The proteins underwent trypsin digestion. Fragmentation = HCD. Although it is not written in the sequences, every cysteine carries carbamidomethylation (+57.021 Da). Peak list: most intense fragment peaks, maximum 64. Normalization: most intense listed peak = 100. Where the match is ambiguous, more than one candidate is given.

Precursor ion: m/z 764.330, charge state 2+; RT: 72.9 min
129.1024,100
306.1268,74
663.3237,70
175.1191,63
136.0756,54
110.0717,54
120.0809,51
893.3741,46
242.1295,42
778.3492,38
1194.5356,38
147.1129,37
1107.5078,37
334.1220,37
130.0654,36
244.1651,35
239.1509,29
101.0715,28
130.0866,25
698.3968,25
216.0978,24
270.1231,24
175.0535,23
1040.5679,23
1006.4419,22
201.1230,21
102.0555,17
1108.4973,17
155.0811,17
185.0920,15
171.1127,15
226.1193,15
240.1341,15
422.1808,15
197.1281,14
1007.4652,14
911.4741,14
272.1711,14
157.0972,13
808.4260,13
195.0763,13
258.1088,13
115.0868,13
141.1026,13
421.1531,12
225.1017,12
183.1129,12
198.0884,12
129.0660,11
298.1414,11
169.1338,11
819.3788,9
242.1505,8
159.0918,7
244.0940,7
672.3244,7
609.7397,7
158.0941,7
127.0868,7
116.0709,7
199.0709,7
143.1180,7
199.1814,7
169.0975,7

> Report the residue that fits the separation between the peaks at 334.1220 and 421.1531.
The match is serine (S): gap 87.0311, residue mass 87.0320.

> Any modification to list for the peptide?
Yes. Reportable: oxidation on M1.

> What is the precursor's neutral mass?
First m/z − 1.00728, then × 2: 1526.645 Da.

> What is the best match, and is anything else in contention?
M[Oxidation]WSTIDDSQICR
Confidence in the match: firm
Runners-up: none close

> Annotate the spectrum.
[(101.0715, "imm. Q"), (158.0941, "y1-NH3"), (159.0918, "imm. W"), (175.1191, "y1"), (270.1231, "b2-CH4SO"), (306.1268, "a2"), (334.1220, "b2"), (421.1531, "b3"), (663.3237, "y5"), (778.3492, "y6"), (893.3741, "y7"), (1107.5078, "y9"), (1194.5356, "y10")]